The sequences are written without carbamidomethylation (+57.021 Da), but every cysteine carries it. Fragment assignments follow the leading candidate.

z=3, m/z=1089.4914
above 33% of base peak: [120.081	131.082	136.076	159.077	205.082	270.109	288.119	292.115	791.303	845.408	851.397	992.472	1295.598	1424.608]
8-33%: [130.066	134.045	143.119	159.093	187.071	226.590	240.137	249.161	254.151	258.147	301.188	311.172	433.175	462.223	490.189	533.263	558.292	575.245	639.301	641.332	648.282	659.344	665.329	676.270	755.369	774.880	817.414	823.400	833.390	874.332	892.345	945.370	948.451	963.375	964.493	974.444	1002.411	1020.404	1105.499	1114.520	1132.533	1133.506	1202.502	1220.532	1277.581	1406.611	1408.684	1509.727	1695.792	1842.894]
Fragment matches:
F immonium	120.081
TG-CO internal	131.082
y1	134.045
Y immonium	136.076
TG internal	159.077
W immonium	159.093
y2-H2O	187.071
y2	205.082
GLS-H2O internal	240.137
a2	249.161
GLS internal	258.147
PGD internal	270.109
TGE internal	288.119
y3	292.115
PGDY internal	433.175
y5	462.223
y6	533.263
PPSYL internal	558.292
PPSYLT internal	659.344
b6	665.329
PGDYGW internal	676.270
a8	823.400
b8-H2O	833.390
b8	851.397
b9	948.451
b11-H2O	1114.520
b11	1132.533
b12-H2O	1277.581
b12	1295.598
y14-H2O	1406.611
b13	1408.684
y14	1424.608
b14	1509.727
b16	1695.792
First choice: YLGPFSGEPPSYLTGEFPGDYGWDTAGLSAD
Match probability: 0.90
Not ruled out: none
Modifications: none; Molecular formula: C151H204N32O50; Monoisotopic mass: 3265.4404 Da; Mass error: +3.7 ppm; Share of listed intensity explained: 66%; Bond coverage: 14 of 30; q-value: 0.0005; Measured neutral mass: 3265.452 Da

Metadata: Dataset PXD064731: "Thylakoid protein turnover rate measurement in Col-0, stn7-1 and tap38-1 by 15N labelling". Organism: Arabidopsis thaliana. Conditions of this sample: strain: Col-0; genotype: wild type; treatment: 15N metabolic labelling. Digested with trypsin. Acquisition: HCD on Orbitrap Exploris 240.